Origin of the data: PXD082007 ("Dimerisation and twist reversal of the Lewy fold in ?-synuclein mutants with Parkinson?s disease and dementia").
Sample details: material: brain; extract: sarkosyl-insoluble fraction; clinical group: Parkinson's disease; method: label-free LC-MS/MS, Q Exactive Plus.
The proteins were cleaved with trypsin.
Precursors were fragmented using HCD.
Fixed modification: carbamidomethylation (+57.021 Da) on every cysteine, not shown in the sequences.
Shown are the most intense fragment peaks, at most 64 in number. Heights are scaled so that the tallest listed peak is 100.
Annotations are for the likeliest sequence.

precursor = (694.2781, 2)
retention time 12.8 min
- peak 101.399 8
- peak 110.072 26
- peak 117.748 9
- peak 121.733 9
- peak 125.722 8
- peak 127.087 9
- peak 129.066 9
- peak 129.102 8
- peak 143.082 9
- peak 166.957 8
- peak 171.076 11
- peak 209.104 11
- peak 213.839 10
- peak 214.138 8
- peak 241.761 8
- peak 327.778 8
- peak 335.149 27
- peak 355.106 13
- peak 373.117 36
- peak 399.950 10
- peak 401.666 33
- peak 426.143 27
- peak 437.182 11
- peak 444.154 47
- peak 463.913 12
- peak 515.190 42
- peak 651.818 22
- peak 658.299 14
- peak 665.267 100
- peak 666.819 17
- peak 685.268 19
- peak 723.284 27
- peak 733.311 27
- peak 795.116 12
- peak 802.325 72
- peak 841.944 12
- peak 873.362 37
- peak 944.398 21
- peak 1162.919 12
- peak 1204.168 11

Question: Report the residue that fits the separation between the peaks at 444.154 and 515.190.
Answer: The distance between the peaks is 71.036, which fits the residue mass of alanine (A), 71.037.

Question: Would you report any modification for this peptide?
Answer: Yes. Modification list: cyclisation to pyroglutamate on the N-terminus.

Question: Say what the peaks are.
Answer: 335.15 y2; 665.27 y6; 802.33 y7; 401.67 y7^2+; 873.36 y8; 437.18 y8^2+; 944.40 y9; 373.12 b3; 444.15 b4; 515.19 b5; 723.28 b7; 355.11 b3-H2O; 426.14 b4-H2O; 685.27 p-H2O^2+; 143.08 int(AA); 209.10 int(AH); 110.07 imm H

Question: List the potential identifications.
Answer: [Gln->pyro-Glu]-QCTAAAHGGSECR
Match confidence: 99%

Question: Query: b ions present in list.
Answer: b3, b4, b5 and b7.

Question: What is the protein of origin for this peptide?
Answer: Adhesion G protein-coupled receptor B3 (ADGRB3, O60242), residues 426 to 438.

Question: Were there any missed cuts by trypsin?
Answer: There are none.

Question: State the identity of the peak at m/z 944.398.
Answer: At m/z 944.398: y9, corresponding to the last 9 residues (AAHGGSECR), charge 1+.